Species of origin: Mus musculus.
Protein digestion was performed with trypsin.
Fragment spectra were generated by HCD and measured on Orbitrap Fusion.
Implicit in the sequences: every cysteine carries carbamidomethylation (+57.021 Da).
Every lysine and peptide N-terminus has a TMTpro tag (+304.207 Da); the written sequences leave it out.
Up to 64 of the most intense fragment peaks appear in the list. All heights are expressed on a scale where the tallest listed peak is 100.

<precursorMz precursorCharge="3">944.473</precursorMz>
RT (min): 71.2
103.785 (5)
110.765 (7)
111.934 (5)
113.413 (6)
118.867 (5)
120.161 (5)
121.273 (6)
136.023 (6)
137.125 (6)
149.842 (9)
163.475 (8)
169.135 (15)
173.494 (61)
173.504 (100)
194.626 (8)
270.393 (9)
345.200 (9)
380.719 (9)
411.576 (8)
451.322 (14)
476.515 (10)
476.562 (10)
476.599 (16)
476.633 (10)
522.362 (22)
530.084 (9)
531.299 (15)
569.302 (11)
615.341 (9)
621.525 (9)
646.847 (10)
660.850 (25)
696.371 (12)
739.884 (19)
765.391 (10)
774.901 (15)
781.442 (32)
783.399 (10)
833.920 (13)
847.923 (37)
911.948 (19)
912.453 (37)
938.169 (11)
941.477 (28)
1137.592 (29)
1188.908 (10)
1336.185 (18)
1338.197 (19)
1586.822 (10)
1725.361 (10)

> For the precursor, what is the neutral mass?
M = (m/z − 1.00728) × 3 = 2830.397 Da.

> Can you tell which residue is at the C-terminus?
K, that is, lysine.

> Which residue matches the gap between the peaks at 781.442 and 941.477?
Delta = 160.035; match: cysteine (C) with carbamidomethylation (residue mass 160.031).

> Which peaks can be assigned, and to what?
451.322 is y1, 522.362 is y2, 531.299 is b7^2, 569.302 is y8^2, 660.850 is b9^2, 696.371 is b10^2, 739.884 is b11^2, 781.442 is y5, 783.399 is b12^2, 847.923 is b13^2, 941.477 is y6, 1137.592 is y8

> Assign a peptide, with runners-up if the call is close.
RAQAGLCVCASSEPVCGSDAK
Estimated probability: 99%

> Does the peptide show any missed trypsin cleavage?
1: after R1.

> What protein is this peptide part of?
Serine protease HTRA1 (Htra1, Q9R118), residues 104 to 124.

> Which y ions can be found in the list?
y1, y2, y5, y6 and y8.